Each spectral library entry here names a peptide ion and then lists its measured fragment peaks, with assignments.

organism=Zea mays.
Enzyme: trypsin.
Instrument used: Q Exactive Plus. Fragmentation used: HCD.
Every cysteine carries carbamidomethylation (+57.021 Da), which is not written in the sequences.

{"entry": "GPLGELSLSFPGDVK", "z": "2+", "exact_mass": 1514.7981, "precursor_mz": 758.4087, "peak_list": [[101.072, 8], [102.056, 9, "immonium E"], [110.072, 19], [115.087, 8], [120.081, 47, "immonium F"], [126.092, 10], [127.087, 42, "a2"], [129.103, 44, "y1-H2O"], [130.087, 14, "y1-NH3"], [136.076, 33], [147.114, 24, "y1"], [155.082, 89, "b2"], [159.093, 9], [159.114, 6], [167.056, 14], [173.129, 7, "LS-CO internal"], [175.120, 18], [183.114, 7, "LS-H2O internal"], [183.150, 17, "PL-CO internal"], [184.098, 6], [187.072, 7, "GE internal"], [197.129, 6], [199.109, 6], [201.124, 13, "LS internal"], [211.146, 14, "PL internal"], [212.104, 10], [215.140, 6], [228.136, 6], [239.096, 14], [240.171, 11, "a3"], [244.166, 7], [246.183, 21, "y2"], [268.167, 19, "b3"], [270.110, 17, "PGD internal"], [299.063, 38], [300.158, 6, "LGE internal"], [304.332, 8], [325.189, 10, "b4"], [341.185, 11], [355.072, 13], [359.030, 26], [369.175, 17, "PGDV internal"], [397.212, 9, "PLGE internal"], [408.226, 7], [415.038, 14], [426.238, 9, "a5"], [429.090, 6], [436.223, 8, "b5-H2O"], [454.229, 13, "b5"], [497.274, 7, "y5-H2O"], [515.284, 100, "y5"], [516.295, 14, "y5 isotope"], [522.291, 7], [549.304, 6, "b6-H2O"], [662.356, 18, "y6"], [736.355, 7], [749.388, 36, "y7"], [862.471, 18, "y8"], [880.431, 7], [949.502, 41, "y9"], [1062.583, 25, "y10"], [1191.627, 7, "y11"], [1248.655, 27, "y12"], [1361.730, 8, "y13"]]}
Chance of being right: 99%

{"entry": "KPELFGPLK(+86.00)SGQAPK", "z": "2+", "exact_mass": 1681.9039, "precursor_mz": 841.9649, "peak_list": [[101.072, 6, "immonium Q"], [101.108, 7, "a1"], [110.072, 7], [120.082, 14, "immonium F"], [126.092, 18], [129.103, 42, "y1-H2O"], [130.087, 6, "y1-NH3"], [136.076, 28], [141.103, 6], [147.114, 22, "y1"], [155.082, 7], [169.098, 6], [175.120, 10], [183.150, 5], [199.108, 9], [209.129, 10, "b2-NH3"], [216.867, 30], [226.156, 54, "b2"], [227.104, 28], [244.167, 100, "y2"], [273.120, 5, "SGQ internal"], [315.204, 22, "y3"], [337.189, 22, "b3-H2O"], [340.189, 33, "PEL internal"], [355.199, 15, "b3"], [373.227, 5], [400.232, 9], [422.215, 8], [440.287, 5, "a4"], [450.271, 5, "b4-H2O"], [459.264, 6], [468.284, 17, "b4"], [487.258, 9, "PELF internal"], [500.288, 13, "y5"], [514.265, 5], [587.315, 22, "y6"], [615.355, 26, "b5"], [672.380, 15, "b6"], [673.372, 5], [755.922, 11], [757.418, 9], [781.421, 7], [798.443, 11], [810.971, 12], [811.460, 23], [819.971, 83], [820.470, 91], [882.508, 8, "b8"], [899.538, 5], [967.561, 28], [1024.584, 51], [1052.628, 10], [1053.618, 6], [1171.651, 32], [1196.642, 6], [1197.650, 6], [1284.755, 12], [1324.737, 9], [1325.723, 8], [1378.744, 5], [1395.767, 24], [1397.755, 6], [1413.778, 11], [1510.828, 11]]}
Chance of being right: 95%

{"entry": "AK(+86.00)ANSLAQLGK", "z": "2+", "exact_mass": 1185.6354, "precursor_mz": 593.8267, "peak_list": [[101.072, 3, "immonium Q"], [110.072, 7], [120.082, 6], [126.092, 100], [129.103, 18, "y1-H2O"], [130.087, 5, "y1-NH3"], [133.086, 3], [134.082, 4], [136.077, 8], [143.118, 7, "LG-CO internal"], [147.114, 9, "y1"], [155.082, 4], [155.119, 3], [170.082, 47], [171.113, 5, "LG internal"], [175.120, 5], [186.125, 5, "y2-H2O"], [187.109, 3, "y2-NH3"], [197.129, 6], [199.109, 11], [200.104, 6, "AQ internal"], [204.135, 25, "y2"], [214.156, 9, "QL-CO internal"], [216.618, 8], [225.124, 11], [242.151, 48, "QL internal"], [243.099, 6], [255.111, 3, "ANS-H2O internal"], [258.146, 4, "a2"], [269.113, 4, "b2-NH3"], [270.145, 5], [273.120, 4, "ANS internal"], [286.141, 30, "b2"], [313.188, 18, "LAQ internal"], [315.168, 3, "NSL internal"], [317.220, 22, "y3"], [355.071, 5], [356.072, 7], [357.176, 4, "b3"], [368.194, 4], [369.178, 4], [386.205, 7, "ANSL internal"], [427.274, 4, "y4-H2O"], [428.253, 9, "y4-NH3"], [445.280, 13, "y4"], [457.241, 4], [497.237, 3], [514.262, 4], [516.317, 24, "y5"], [536.316, 3], [568.274, 4], [585.302, 6], [610.326, 3], [616.309, 6], [627.350, 4], [629.402, 10, "y6"], [681.363, 6], [698.387, 6], [716.433, 17, "y7"], [813.455, 5, "y8-NH3"], [830.476, 28, "y8"], [883.507, 3, "y9-H2O"], [884.488, 10, "y9-NH3"], [901.514, 67, "y9"]]}
Chance of being right: 99%

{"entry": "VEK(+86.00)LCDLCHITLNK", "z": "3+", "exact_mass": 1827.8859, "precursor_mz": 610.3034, "peak_list": [[102.056, 15, "immonium E"], [110.072, 22, "immonium H"], [120.081, 16], [126.092, 100], [129.103, 55, "y1-H2O"], [130.087, 20, "y1-NH3"], [131.118, 7], [133.044, 11, "immonium C(cam)"], [136.076, 15], [143.118, 17], [147.113, 26, "y1"], [157.134, 8], [167.056, 6], [170.082, 21], [175.120, 9], [183.113, 7], [183.150, 5], [201.124, 64, "a2"], [226.119, 14], [229.119, 26, "b2"], [239.096, 22], [244.130, 11, "y2-NH3"], [246.149, 6], [256.203, 34], [261.157, 32, "y2"], [274.122, 6], [276.066, 9], [282.146, 29], [284.198, 12], [285.011, 9], [299.063, 17], [300.157, 14], [355.071, 91], [373.081, 9], [374.241, 11, "y3"], [389.148, 15, "LCD internal"], [395.231, 8], [399.225, 20], [411.183, 6, "LCH internal"], [415.039, 8], [418.997, 7], [443.221, 7, "b3"], [475.290, 26, "y4"], [557.297, 6, "y9++"], [559.256, 5], [588.376, 11, "y5"], [588.828, 6], [637.307, 23, "y10++"], [686.238, 8], [693.850, 17, "y11++"], [725.434, 16, "y6"], [778.899, 7], [799.324, 16], [820.457, 6], [853.423, 6], [885.463, 15, "y7"], [900.372, 6], [912.409, 6], [995.436, 7], [998.555, 8, "y8"], [1013.455, 8], [1113.578, 12, "y9"], [1273.606, 14, "y10"], [1387.682, 6]]}
Chance of being right: 99%